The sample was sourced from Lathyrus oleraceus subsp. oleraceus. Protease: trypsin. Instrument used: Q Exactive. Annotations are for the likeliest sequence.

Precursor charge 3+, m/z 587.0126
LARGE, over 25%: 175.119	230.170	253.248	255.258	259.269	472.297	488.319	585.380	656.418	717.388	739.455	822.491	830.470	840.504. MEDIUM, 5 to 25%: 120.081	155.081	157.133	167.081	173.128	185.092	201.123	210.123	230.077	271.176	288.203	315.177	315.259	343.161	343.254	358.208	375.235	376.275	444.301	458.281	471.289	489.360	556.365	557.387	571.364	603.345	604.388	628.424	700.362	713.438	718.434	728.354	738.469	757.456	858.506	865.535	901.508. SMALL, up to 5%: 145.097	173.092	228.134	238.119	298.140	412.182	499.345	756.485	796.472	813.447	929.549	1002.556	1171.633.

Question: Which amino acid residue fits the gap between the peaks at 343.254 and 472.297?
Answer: The spacing comes out at 129.043. That corresponds to glutamate (E), residue mass 129.043.

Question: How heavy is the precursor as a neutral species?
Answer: The m/z less the proton mass (1.00728), all multiplied by 3, is 1758.016 Da.

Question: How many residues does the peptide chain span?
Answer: It contains 14 residues.

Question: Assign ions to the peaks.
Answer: 175.12 y(1) +R, 288.20 y(2) +L, 375.24 y(3) +S, 488.32 y(4) +L, 603.35 y(5) +D, 717.39 y(6) +N, 830.47 y(7) +L, 901.51 y(8) +A, 1002.56 y(9) +T, 343.25 b(1) +(tmt)-L, 472.30 b(2) +E, 585.38 b(3) +L, 656.42 b(4) +A, 858.51 b(6) +TT, 929.55 b(7) +A, 271.18 y(2)-NH3, 358.21 y(3)-NH3, 471.29 y(4)-NH3, 700.36 y(6)-NH3, 813.45 y(7)-NH3, 739.46 b(5)-H2O, 840.50 b(6)-H2O, 315.26 a(1), 444.30 a(2), 557.39 a(3), 628.42 a(4), 145.10 internal AT-CO, 155.08 internal AT-H2O, 173.09 internal AT, 173.13 internal LS-CO, 201.12 internal LS, 228.13 internal LN, 230.08 internal ND, 343.16 internal LND, 230.17 whole tag

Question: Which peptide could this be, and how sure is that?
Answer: (tmt)-LELATTALNDLSLR
Confidence in the match: very high

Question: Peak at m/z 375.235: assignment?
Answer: m/z 375.235 is assigned as y(3), that is, the last 3 residues (SLR), charge 1+.

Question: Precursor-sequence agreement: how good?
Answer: +4.0 ppm, based on a calculated m/z of 587.0103.

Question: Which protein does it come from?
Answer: Prefoldin subunit 5 (KIW84_066300, A0A9D4WFD6, Pisum sativum), residues 49 to 62.

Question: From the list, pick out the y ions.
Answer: y1, y2, y3, y4, y5, y6, y7, y8 and y9.